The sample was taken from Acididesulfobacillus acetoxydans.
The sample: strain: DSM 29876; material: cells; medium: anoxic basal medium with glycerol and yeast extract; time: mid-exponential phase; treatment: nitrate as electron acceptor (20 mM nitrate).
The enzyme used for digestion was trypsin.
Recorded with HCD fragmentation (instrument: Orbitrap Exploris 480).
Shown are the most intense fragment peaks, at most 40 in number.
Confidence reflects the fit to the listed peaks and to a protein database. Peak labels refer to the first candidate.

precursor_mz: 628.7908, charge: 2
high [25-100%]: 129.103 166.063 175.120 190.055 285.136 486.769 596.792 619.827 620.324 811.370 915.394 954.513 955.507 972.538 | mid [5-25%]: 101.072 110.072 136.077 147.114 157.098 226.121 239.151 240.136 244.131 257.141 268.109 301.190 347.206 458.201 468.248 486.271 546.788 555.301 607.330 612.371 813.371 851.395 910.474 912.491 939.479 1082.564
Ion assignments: 811.37: y(7), 129.10: y(1)-H2O, 596.79: parent-CH4SO^2, 190.06: b(1), 147.11: y(1), 136.08: Y immonium, 101.07: Q immonium, 468.25: y(4)
Putative peptide: [Acetyl]-M[Oxidation]QKPMDASYK, 0.98
Mods: acetylation on the N-terminus and oxidation on M1
Chemical formula: C53H85N13O18S2
Theoretical neutral mass: 1255.5577 Da
Precursor error: +7.4 ppm
Matched intensity: 23%
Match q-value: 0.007
Precursor neutral mass: 1255.567 Da